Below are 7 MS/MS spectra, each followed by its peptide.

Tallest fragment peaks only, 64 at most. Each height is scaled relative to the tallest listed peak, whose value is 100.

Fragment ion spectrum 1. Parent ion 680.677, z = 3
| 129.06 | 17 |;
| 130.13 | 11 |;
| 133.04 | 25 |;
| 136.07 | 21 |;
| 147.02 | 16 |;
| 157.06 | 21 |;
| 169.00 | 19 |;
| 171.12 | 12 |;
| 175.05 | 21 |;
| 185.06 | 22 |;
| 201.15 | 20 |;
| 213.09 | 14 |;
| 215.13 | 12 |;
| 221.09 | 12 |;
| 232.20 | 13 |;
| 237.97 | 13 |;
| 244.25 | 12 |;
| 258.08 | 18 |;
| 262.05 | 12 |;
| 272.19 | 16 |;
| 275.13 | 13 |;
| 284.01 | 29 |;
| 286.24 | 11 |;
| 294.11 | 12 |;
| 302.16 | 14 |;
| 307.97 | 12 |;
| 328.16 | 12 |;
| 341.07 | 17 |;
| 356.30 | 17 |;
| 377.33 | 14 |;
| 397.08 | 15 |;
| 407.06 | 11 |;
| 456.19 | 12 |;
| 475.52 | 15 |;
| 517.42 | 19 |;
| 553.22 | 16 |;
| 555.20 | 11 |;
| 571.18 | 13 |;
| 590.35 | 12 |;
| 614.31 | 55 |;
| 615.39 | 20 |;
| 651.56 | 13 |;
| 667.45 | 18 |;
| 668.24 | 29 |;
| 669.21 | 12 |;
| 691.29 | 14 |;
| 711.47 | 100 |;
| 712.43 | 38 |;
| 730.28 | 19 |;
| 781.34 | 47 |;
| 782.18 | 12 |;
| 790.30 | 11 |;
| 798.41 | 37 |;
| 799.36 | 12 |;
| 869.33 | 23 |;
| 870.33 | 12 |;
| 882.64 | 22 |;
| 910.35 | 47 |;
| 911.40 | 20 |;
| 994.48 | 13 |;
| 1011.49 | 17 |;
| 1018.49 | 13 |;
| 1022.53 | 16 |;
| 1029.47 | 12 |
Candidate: LARPDDLETC(cam)ASPPTLAGR [0.99]
Calculated monoisotopic mass: 2039.0106 Da
Bond coverage: 12 of 18
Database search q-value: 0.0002
What each peak is:
| 129.06 | 17 | (?);
| 130.13 | 11 | (?);
| 133.04 | 25 | (?);
| 136.07 | 21 | (?);
| 147.02 | 16 | (?);
| 157.06 | 21 | (a2 or y1-H2O);
| 169.00 | 19 | (?);
| 171.12 | 12 | (b3++);
| 175.05 | 21 | (y1);
| 185.06 | 22 | (b2);
| 201.15 | 20 | (?);
| 213.09 | 14 | (?);
| 215.13 | 12 | (?);
| 221.09 | 12 | (?);
| 232.20 | 13 | (y2);
| 237.97 | 13 | (?);
| 244.25 | 12 | (?);
| 258.08 | 18 | (?);
| 262.05 | 12 | (?);
| 272.19 | 16 | (?);
| 275.13 | 13 | (?);
| 284.01 | 29 | (?);
| 286.24 | 11 | (?);
| 294.11 | 12 | (?);
| 302.16 | 14 | (?);
| 307.97 | 12 | (?);
| 328.16 | 12 | (?);
| 341.07 | 17 | (b3);
| 356.30 | 17 | (y7++);
| 377.33 | 14 | (?);
| 397.08 | 15 | (?);
| 407.06 | 11 | (?);
| 456.19 | 12 | (?);
| 475.52 | 15 | (?);
| 517.42 | 19 | (?);
| 553.22 | 16 | (b5);
| 555.20 | 11 | (?);
| 571.18 | 13 | (?);
| 590.35 | 12 | (?);
| 614.31 | 55 | (y6);
| 615.39 | 20 | (y6 iso1);
| 651.56 | 13 | (?);
| 667.45 | 18 | (?);
| 668.24 | 29 | (b6);
| 669.21 | 12 | (b6 iso1);
| 691.29 | 14 | (?);
| 711.47 | 100 | (y7);
| 712.43 | 38 | (y7 iso1);
| 730.28 | 19 | (?);
| 781.34 | 47 | (b7);
| 782.18 | 12 | (b7 iso1);
| 790.30 | 11 | (?);
| 798.41 | 37 | (y8);
| 799.36 | 12 | (y8 iso1);
| 869.33 | 23 | (y9 or b16++);
| 870.33 | 12 | (?);
| 882.64 | 22 | (?);
| 910.35 | 47 | (b8);
| 911.40 | 20 | (b8 iso1);
| 994.48 | 13 | (?);
| 1011.49 | 17 | (b9);
| 1018.49 | 13 | (?);
| 1022.53 | 16 | (?);
| 1029.47 | 12 | (y10)

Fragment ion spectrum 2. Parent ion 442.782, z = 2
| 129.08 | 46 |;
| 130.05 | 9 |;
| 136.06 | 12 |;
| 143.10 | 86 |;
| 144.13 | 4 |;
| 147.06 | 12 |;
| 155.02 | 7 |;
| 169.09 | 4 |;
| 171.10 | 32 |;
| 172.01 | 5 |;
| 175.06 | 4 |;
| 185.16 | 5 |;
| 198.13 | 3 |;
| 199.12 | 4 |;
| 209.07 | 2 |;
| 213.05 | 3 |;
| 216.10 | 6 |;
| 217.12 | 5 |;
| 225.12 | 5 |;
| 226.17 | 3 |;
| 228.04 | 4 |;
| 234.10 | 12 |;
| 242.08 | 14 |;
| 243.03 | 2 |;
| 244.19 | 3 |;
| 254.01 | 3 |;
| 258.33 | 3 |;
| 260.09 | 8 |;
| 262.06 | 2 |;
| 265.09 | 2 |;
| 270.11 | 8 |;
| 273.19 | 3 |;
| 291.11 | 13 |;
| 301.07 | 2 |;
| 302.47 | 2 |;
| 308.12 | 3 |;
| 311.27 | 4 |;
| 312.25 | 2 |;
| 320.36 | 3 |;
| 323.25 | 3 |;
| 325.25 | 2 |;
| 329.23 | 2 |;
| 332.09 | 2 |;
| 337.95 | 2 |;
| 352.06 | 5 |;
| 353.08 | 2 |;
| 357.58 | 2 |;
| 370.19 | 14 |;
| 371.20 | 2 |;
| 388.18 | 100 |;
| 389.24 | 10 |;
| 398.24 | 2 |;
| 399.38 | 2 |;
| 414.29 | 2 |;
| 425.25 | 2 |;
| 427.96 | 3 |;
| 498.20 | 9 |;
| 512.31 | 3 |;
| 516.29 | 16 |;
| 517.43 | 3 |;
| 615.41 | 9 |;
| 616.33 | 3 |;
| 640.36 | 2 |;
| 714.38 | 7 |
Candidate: GLVVKPGSK [0.99]
Calculated monoisotopic mass: 883.5491 Da
Bond coverage: 7 of 8
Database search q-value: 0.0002
What each peak is:
| 129.08 | 46 | (y1-H2O);
| 130.05 | 9 | (?);
| 136.06 | 12 | (?);
| 143.10 | 86 | (a2);
| 144.13 | 4 | (?);
| 147.06 | 12 | (y1);
| 155.02 | 7 | (?);
| 169.09 | 4 | (?);
| 171.10 | 32 | (b2);
| 172.01 | 5 | (?);
| 175.06 | 4 | (?);
| 185.16 | 5 | (?);
| 198.13 | 3 | (?);
| 199.12 | 4 | (?);
| 209.07 | 2 | (?);
| 213.05 | 3 | (?);
| 216.10 | 6 | (y2-H2O);
| 217.12 | 5 | (?);
| 225.12 | 5 | (?);
| 226.17 | 3 | (?);
| 228.04 | 4 | (?);
| 234.10 | 12 | (y2);
| 242.08 | 14 | (a3);
| 243.03 | 2 | (?);
| 244.19 | 3 | (?);
| 254.01 | 3 | (?);
| 258.33 | 3 | (?);
| 260.09 | 8 | (?);
| 262.06 | 2 | (?);
| 265.09 | 2 | (?);
| 270.11 | 8 | (b3);
| 273.19 | 3 | (?);
| 291.11 | 13 | (y3);
| 301.07 | 2 | (?);
| 302.47 | 2 | (?);
| 308.12 | 3 | (?);
| 311.27 | 4 | (?);
| 312.25 | 2 | (?);
| 320.36 | 3 | (?);
| 323.25 | 3 | (?);
| 325.25 | 2 | (?);
| 329.23 | 2 | (?);
| 332.09 | 2 | (?);
| 337.95 | 2 | (?);
| 352.06 | 5 | (?);
| 353.08 | 2 | (?);
| 357.58 | 2 | (?);
| 370.19 | 14 | (y4-H2O);
| 371.20 | 2 | (?);
| 388.18 | 100 | (y4);
| 389.24 | 10 | (y4 iso1);
| 398.24 | 2 | (?);
| 399.38 | 2 | (?);
| 414.29 | 2 | (?);
| 425.25 | 2 | (?);
| 427.96 | 3 | (?);
| 498.20 | 9 | (y5-H2O);
| 512.31 | 3 | (?);
| 516.29 | 16 | (y5);
| 517.43 | 3 | (y5 iso1);
| 615.41 | 9 | (y6);
| 616.33 | 3 | (y6 iso1);
| 640.36 | 2 | (?);
| 714.38 | 7 | (y7)

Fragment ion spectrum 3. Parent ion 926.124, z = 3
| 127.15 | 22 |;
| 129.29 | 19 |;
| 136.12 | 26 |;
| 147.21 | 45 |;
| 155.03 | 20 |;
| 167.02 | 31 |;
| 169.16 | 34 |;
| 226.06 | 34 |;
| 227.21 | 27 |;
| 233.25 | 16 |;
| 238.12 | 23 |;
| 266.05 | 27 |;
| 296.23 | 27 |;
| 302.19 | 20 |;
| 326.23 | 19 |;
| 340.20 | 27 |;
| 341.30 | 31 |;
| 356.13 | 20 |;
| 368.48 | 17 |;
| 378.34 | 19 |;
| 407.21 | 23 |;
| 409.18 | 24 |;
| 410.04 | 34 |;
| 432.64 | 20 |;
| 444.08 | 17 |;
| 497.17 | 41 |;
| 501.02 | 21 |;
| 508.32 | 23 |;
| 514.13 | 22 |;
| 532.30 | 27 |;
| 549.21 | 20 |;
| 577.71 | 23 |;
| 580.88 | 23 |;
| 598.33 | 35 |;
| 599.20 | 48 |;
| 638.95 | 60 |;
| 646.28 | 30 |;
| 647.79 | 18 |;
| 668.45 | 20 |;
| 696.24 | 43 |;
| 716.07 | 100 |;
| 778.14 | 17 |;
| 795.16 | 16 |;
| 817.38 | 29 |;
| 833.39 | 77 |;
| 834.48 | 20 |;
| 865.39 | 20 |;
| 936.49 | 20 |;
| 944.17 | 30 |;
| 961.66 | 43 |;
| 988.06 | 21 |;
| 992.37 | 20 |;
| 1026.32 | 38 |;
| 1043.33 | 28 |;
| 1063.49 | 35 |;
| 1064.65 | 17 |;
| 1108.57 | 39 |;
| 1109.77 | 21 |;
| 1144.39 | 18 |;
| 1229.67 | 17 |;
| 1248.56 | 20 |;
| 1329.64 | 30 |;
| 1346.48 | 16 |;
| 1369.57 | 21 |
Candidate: FPGVASHPAQAPSVPGPAC(cam)DPVETFLK [0.90]
Calculated monoisotopic mass: 2775.3690 Da
Bond coverage: 13 of 26
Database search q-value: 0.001
What each peak is:
| 127.15 | 22 | (?);
| 129.29 | 19 | (?);
| 136.12 | 26 | (?);
| 147.21 | 45 | (y1);
| 155.03 | 20 | (?);
| 167.02 | 31 | (?);
| 169.16 | 34 | (?);
| 226.06 | 34 | (?);
| 227.21 | 27 | (?);
| 233.25 | 16 | (?);
| 238.12 | 23 | (?);
| 266.05 | 27 | (?);
| 296.23 | 27 | (?);
| 302.19 | 20 | (b3);
| 326.23 | 19 | (?);
| 340.20 | 27 | (?);
| 341.30 | 31 | (?);
| 356.13 | 20 | (?);
| 368.48 | 17 | (?);
| 378.34 | 19 | (?);
| 407.21 | 23 | (y3);
| 409.18 | 24 | (?);
| 410.04 | 34 | (?);
| 432.64 | 20 | (b9++);
| 444.08 | 17 | (?);
| 497.17 | 41 | (b10++);
| 501.02 | 21 | (?);
| 508.32 | 23 | (y4);
| 514.13 | 22 | (?);
| 532.30 | 27 | (b11++);
| 549.21 | 20 | (?);
| 577.71 | 23 | (?);
| 580.88 | 23 | (b12++);
| 598.33 | 35 | (?);
| 599.20 | 48 | (?);
| 638.95 | 60 | (y11++);
| 646.28 | 30 | (?);
| 647.79 | 18 | (?);
| 668.45 | 20 | (?);
| 696.24 | 43 | (b7);
| 716.07 | 100 | (y13++);
| 778.14 | 17 | (?);
| 795.16 | 16 | (?);
| 817.38 | 29 | (?);
| 833.39 | 77 | (y7);
| 834.48 | 20 | (y7 iso1);
| 865.39 | 20 | (?);
| 936.49 | 20 | (?);
| 944.17 | 30 | (?);
| 961.66 | 43 | (?);
| 988.06 | 21 | (?);
| 992.37 | 20 | (b10 or y19++);
| 1026.32 | 38 | (?);
| 1043.33 | 28 | (?);
| 1063.49 | 35 | (b11);
| 1064.65 | 17 | (b11 iso1);
| 1108.57 | 39 | (y9);
| 1109.77 | 21 | (?);
| 1144.39 | 18 | (?);
| 1229.67 | 17 | (?);
| 1248.56 | 20 | (?);
| 1329.64 | 30 | (?);
| 1346.48 | 16 | (b14);
| 1369.57 | 21 | (?)

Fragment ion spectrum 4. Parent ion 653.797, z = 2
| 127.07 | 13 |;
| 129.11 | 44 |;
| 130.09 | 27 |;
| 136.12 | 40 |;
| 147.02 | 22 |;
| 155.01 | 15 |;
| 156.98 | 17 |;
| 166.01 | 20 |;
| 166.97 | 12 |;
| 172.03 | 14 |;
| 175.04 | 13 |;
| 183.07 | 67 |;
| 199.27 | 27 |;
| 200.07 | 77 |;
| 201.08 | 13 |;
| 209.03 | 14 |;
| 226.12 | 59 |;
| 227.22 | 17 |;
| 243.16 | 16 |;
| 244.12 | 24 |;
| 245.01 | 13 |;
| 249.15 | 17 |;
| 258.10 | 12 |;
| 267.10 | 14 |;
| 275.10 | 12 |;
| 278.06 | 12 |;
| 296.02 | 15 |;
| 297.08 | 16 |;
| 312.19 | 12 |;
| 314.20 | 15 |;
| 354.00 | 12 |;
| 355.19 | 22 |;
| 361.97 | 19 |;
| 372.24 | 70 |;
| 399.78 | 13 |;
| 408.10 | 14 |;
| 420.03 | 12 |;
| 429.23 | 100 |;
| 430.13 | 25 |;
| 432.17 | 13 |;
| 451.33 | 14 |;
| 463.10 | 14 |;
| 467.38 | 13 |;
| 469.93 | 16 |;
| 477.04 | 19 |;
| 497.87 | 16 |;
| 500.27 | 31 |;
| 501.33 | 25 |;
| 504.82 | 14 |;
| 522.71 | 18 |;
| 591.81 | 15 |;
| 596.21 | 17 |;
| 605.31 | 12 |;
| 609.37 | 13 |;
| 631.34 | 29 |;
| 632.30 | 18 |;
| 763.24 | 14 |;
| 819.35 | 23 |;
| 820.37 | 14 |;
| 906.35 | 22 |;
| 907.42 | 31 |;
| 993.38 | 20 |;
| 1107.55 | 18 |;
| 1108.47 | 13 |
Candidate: AQNSSGMMAGPQK [0.99]
Calculated monoisotopic mass: 1305.5806 Da
Bond coverage: 10 of 12
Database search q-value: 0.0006
What each peak is:
| 127.07 | 13 | (?);
| 129.11 | 44 | (y1-H2O);
| 130.09 | 27 | (?);
| 136.12 | 40 | (?);
| 147.02 | 22 | (y1);
| 155.01 | 15 | (?);
| 156.98 | 17 | (?);
| 166.01 | 20 | (?);
| 166.97 | 12 | (?);
| 172.03 | 14 | (a2);
| 175.04 | 13 | (?);
| 183.07 | 67 | (b2-NH3);
| 199.27 | 27 | (?);
| 200.07 | 77 | (b2);
| 201.08 | 13 | (?);
| 209.03 | 14 | (?);
| 226.12 | 59 | (?);
| 227.22 | 17 | (?);
| 243.16 | 16 | (?);
| 244.12 | 24 | (?);
| 245.01 | 13 | (?);
| 249.15 | 17 | (?);
| 258.10 | 12 | (y2-NH3);
| 267.10 | 14 | (?);
| 275.10 | 12 | (y2);
| 278.06 | 12 | (?);
| 296.02 | 15 | (b3-H2O);
| 297.08 | 16 | (b3-NH3);
| 312.19 | 12 | (?);
| 314.20 | 15 | (b3);
| 354.00 | 12 | (?);
| 355.19 | 22 | (y3-NH3);
| 361.97 | 19 | (?);
| 372.24 | 70 | (y3);
| 399.78 | 13 | (?);
| 408.10 | 14 | (?);
| 420.03 | 12 | (?);
| 429.23 | 100 | (y4);
| 430.13 | 25 | (y4 iso1);
| 432.17 | 13 | (?);
| 451.33 | 14 | (?);
| 463.10 | 14 | (?);
| 467.38 | 13 | (?);
| 469.93 | 16 | (?);
| 477.04 | 19 | (?);
| 497.87 | 16 | (?);
| 500.27 | 31 | (y5);
| 501.33 | 25 | (?);
| 504.82 | 14 | (?);
| 522.71 | 18 | (?);
| 591.81 | 15 | (?);
| 596.21 | 17 | (?);
| 605.31 | 12 | (?);
| 609.37 | 13 | (?);
| 631.34 | 29 | (y6);
| 632.30 | 18 | (?);
| 763.24 | 14 | (?);
| 819.35 | 23 | (y8);
| 820.37 | 14 | (y8 iso1);
| 906.35 | 22 | (y9);
| 907.42 | 31 | (?);
| 993.38 | 20 | (y10);
| 1107.55 | 18 | (y11);
| 1108.47 | 13 | (y11 iso1)

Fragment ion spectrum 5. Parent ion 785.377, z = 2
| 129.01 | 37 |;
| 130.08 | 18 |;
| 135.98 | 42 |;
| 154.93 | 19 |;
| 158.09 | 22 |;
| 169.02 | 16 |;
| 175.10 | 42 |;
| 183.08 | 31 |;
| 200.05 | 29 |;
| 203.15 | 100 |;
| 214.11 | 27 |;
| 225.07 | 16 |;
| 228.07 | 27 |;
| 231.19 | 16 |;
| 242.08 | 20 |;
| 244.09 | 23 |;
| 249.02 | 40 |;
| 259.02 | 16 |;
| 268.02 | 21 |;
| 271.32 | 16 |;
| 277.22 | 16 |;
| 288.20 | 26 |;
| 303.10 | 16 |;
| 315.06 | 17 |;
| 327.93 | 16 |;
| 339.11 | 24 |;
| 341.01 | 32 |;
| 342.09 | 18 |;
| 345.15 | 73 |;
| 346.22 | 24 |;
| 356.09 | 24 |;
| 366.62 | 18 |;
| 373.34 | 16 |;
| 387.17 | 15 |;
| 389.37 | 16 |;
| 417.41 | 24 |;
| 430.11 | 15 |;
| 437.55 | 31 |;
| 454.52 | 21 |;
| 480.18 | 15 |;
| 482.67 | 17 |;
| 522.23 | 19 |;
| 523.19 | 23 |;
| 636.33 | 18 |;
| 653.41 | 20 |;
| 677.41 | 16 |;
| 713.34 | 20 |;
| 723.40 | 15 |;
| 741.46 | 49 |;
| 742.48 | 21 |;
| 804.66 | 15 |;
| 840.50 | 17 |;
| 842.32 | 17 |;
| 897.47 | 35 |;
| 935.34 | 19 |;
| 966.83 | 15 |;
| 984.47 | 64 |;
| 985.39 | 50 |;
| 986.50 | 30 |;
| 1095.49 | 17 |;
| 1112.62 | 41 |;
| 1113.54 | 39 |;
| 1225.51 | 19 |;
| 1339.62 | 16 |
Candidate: MVNLQSGGFSC(cam)TIR [0.99]
Calculated monoisotopic mass: 1568.7439 Da
Bond coverage: 10 of 13
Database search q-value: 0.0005
What each peak is:
| 129.01 | 37 | (?);
| 130.08 | 18 | (?);
| 135.98 | 42 | (?);
| 154.93 | 19 | (?);
| 158.09 | 22 | (y1-NH3);
| 169.02 | 16 | (?);
| 175.10 | 42 | (y1);
| 183.08 | 31 | (?);
| 200.05 | 29 | (?);
| 203.15 | 100 | (a2);
| 214.11 | 27 | (?);
| 225.07 | 16 | (?);
| 228.07 | 27 | (?);
| 231.19 | 16 | (b2);
| 242.08 | 20 | (?);
| 244.09 | 23 | (?);
| 249.02 | 40 | (?);
| 259.02 | 16 | (?);
| 268.02 | 21 | (?);
| 271.32 | 16 | (?);
| 277.22 | 16 | (?);
| 288.20 | 26 | (y2);
| 303.10 | 16 | (?);
| 315.06 | 17 | (?);
| 327.93 | 16 | (?);
| 339.11 | 24 | (?);
| 341.01 | 32 | (?);
| 342.09 | 18 | (?);
| 345.15 | 73 | (b3);
| 346.22 | 24 | (?);
| 356.09 | 24 | (?);
| 366.62 | 18 | (?);
| 373.34 | 16 | (?);
| 387.17 | 15 | (?);
| 389.37 | 16 | (y3);
| 417.41 | 24 | (?);
| 430.11 | 15 | (?);
| 437.55 | 31 | (?);
| 454.52 | 21 | (?);
| 480.18 | 15 | (?);
| 482.67 | 17 | (?);
| 522.23 | 19 | (?);
| 523.19 | 23 | (?);
| 636.33 | 18 | (y5);
| 653.41 | 20 | (?);
| 677.41 | 16 | (?);
| 713.34 | 20 | (b7-NH3);
| 723.40 | 15 | (?);
| 741.46 | 49 | (?);
| 742.48 | 21 | (?);
| 804.66 | 15 | (?);
| 840.50 | 17 | (y7);
| 842.32 | 17 | (?);
| 897.47 | 35 | (y8);
| 935.34 | 19 | (?);
| 966.83 | 15 | (?);
| 984.47 | 64 | (y9);
| 985.39 | 50 | (y9 iso1);
| 986.50 | 30 | (?);
| 1095.49 | 17 | (y10-NH3);
| 1112.62 | 41 | (y10);
| 1113.54 | 39 | (?);
| 1225.51 | 19 | (y11);
| 1339.62 | 16 | (y12)

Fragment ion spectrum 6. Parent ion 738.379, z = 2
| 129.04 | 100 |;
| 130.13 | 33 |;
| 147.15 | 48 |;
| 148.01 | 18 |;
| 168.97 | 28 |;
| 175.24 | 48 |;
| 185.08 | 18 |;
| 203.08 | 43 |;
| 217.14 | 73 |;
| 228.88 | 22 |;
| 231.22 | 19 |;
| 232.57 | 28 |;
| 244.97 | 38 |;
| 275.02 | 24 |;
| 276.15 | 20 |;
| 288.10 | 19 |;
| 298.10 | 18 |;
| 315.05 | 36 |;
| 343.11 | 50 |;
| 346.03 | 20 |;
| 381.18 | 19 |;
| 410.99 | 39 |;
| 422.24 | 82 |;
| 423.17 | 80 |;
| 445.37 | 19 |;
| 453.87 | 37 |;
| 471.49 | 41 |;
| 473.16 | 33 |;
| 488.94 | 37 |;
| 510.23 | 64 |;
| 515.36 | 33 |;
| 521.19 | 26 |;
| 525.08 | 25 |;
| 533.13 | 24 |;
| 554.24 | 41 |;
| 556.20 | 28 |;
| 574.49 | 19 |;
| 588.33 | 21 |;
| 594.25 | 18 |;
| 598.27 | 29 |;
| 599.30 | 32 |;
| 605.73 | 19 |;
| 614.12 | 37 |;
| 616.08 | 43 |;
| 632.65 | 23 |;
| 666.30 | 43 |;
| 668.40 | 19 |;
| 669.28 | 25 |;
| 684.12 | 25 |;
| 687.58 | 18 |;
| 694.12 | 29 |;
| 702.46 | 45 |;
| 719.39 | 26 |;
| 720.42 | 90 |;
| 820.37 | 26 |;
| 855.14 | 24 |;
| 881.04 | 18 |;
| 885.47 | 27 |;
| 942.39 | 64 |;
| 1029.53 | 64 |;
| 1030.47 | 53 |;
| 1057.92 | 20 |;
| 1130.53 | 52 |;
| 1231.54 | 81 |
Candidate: MITTSGPTSEKPAR [0.99]
Calculated monoisotopic mass: 1474.7450 Da
Bond coverage: 7 of 13
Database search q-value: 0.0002
What each peak is:
| 129.04 | 100 | (?);
| 130.13 | 33 | (?);
| 147.15 | 48 | (?);
| 148.01 | 18 | (?);
| 168.97 | 28 | (?);
| 175.24 | 48 | (y1);
| 185.08 | 18 | (?);
| 203.08 | 43 | (?);
| 217.14 | 73 | (a2);
| 228.88 | 22 | (?);
| 231.22 | 19 | (?);
| 232.57 | 28 | (?);
| 244.97 | 38 | (b2);
| 275.02 | 24 | (?);
| 276.15 | 20 | (?);
| 288.10 | 19 | (?);
| 298.10 | 18 | (?);
| 315.05 | 36 | (?);
| 343.11 | 50 | (y3);
| 346.03 | 20 | (b3);
| 381.18 | 19 | (?);
| 410.99 | 39 | (?);
| 422.24 | 82 | (?);
| 423.17 | 80 | (?);
| 445.37 | 19 | (?);
| 453.87 | 37 | (?);
| 471.49 | 41 | (y4 or y9++);
| 473.16 | 33 | (?);
| 488.94 | 37 | (?);
| 510.23 | 64 | (?);
| 515.36 | 33 | (y10++);
| 521.19 | 26 | (?);
| 525.08 | 25 | (?);
| 533.13 | 24 | (?);
| 554.24 | 41 | (?);
| 556.20 | 28 | (?);
| 574.49 | 19 | (?);
| 588.33 | 21 | (?);
| 594.25 | 18 | (?);
| 598.27 | 29 | (?);
| 599.30 | 32 | (?);
| 605.73 | 19 | (?);
| 614.12 | 37 | (?);
| 616.08 | 43 | (?);
| 632.65 | 23 | (?);
| 666.30 | 43 | (?);
| 668.40 | 19 | (?);
| 669.28 | 25 | (y6-H2O);
| 684.12 | 25 | (?);
| 687.58 | 18 | (?);
| 694.12 | 29 | (?);
| 702.46 | 45 | (?);
| 719.39 | 26 | (?);
| 720.42 | 90 | (?);
| 820.37 | 26 | (?);
| 855.14 | 24 | (?);
| 881.04 | 18 | (?);
| 885.47 | 27 | (y8);
| 942.39 | 64 | (y9);
| 1029.53 | 64 | (y10);
| 1030.47 | 53 | (y10 iso1);
| 1057.92 | 20 | (?);
| 1130.53 | 52 | (y11);
| 1231.54 | 81 | (y12)

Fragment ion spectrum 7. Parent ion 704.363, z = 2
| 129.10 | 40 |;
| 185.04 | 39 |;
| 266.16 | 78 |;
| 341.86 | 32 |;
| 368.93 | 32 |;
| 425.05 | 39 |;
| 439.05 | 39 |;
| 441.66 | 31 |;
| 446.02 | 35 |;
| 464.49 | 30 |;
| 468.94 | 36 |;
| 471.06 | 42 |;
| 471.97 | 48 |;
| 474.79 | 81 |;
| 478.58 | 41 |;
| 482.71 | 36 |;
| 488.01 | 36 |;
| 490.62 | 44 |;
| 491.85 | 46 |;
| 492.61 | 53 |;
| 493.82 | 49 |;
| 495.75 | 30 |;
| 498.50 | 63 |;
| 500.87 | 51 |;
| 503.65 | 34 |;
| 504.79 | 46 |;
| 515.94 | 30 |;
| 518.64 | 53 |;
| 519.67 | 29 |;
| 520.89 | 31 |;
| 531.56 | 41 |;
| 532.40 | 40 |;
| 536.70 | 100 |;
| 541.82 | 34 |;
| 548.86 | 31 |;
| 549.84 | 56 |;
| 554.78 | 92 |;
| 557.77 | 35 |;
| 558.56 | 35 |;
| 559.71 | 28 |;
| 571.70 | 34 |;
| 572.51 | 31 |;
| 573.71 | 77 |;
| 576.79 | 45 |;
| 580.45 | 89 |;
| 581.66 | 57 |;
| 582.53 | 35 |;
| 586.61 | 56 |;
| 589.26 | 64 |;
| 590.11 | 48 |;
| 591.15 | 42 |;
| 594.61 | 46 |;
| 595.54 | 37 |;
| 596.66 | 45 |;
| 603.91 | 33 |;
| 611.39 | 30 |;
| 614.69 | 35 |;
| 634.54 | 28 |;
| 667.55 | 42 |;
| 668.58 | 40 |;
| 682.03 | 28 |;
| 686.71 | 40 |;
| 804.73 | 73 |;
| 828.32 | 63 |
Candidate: AGSVHKPAAPSEEK [0.90]
Calculated monoisotopic mass: 1406.7154 Da
Bond coverage: 2 of 13
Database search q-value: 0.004
What each peak is:
| 129.10 | 40 | (b2 or y1-H2O);
| 185.04 | 39 | (?);
| 266.16 | 78 | (?);
| 341.86 | 32 | (?);
| 368.93 | 32 | (?);
| 425.05 | 39 | (?);
| 439.05 | 39 | (?);
| 441.66 | 31 | (?);
| 446.02 | 35 | (?);
| 464.49 | 30 | (?);
| 468.94 | 36 | (?);
| 471.06 | 42 | (?);
| 471.97 | 48 | (?);
| 474.79 | 81 | (?);
| 478.58 | 41 | (?);
| 482.71 | 36 | (?);
| 488.01 | 36 | (?);
| 490.62 | 44 | (?);
| 491.85 | 46 | (?);
| 492.61 | 53 | (?);
| 493.82 | 49 | (?);
| 495.75 | 30 | (?);
| 498.50 | 63 | (?);
| 500.87 | 51 | (?);
| 503.65 | 34 | (?);
| 504.79 | 46 | (?);
| 515.94 | 30 | (?);
| 518.64 | 53 | (?);
| 519.67 | 29 | (?);
| 520.89 | 31 | (?);
| 531.56 | 41 | (?);
| 532.40 | 40 | (?);
| 536.70 | 100 | (?);
| 541.82 | 34 | (?);
| 548.86 | 31 | (?);
| 549.84 | 56 | (?);
| 554.78 | 92 | (?);
| 557.77 | 35 | (?);
| 558.56 | 35 | (?);
| 559.71 | 28 | (?);
| 571.70 | 34 | (?);
| 572.51 | 31 | (?);
| 573.71 | 77 | (?);
| 576.79 | 45 | (?);
| 580.45 | 89 | (b6);
| 581.66 | 57 | (?);
| 582.53 | 35 | (?);
| 586.61 | 56 | (?);
| 589.26 | 64 | (y5);
| 590.11 | 48 | (?);
| 591.15 | 42 | (?);
| 594.61 | 46 | (?);
| 595.54 | 37 | (?);
| 596.66 | 45 | (?);
| 603.91 | 33 | (?);
| 611.39 | 30 | (?);
| 614.69 | 35 | (?);
| 634.54 | 28 | (?);
| 667.55 | 42 | (?);
| 668.58 | 40 | (?);
| 682.03 | 28 | (?);
| 686.71 | 40 | (?);
| 804.73 | 73 | (?);
| 828.32 | 63 | (y8)

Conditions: The sample was prepared from Rattus norvegicus. Digested with trypsin. Acquisition instrument: Orbitrap Fusion. Fragment tolerance: 0.5 m/z.